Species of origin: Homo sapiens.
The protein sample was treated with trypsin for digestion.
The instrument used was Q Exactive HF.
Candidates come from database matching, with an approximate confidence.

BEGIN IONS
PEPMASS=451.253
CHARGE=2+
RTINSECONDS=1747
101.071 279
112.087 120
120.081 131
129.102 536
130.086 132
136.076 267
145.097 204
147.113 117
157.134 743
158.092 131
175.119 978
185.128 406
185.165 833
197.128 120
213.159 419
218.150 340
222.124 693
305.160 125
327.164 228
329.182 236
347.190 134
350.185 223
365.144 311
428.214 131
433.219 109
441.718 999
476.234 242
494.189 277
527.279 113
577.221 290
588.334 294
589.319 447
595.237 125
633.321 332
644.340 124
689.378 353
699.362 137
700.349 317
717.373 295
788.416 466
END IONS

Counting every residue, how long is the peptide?
8 residues.

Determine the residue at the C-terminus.
Lysine [K].

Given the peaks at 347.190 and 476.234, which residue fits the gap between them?
The gap amounts to 129.044; the matching residue is glutamate (E) at residue mass 129.043.

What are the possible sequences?
LAQLEEAK, probability 99%

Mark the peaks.
- a2, 157.134
- y1-H2O, 129.102
- y7, 788.416
- y5, 589.319
- b2, 185.128
- y2, 218.150
- y6-NH3, 700.349
- y6, 717.373
- imm(Q), 101.071
- y4, 476.234
- y3-H2O, 329.182
- y6-H2O²⁺, 350.185
- y6-H2O, 699.362
- y3, 347.190
- y1-NH3, 130.086
- y1, 147.113

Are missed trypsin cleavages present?
Missed cleavages: none.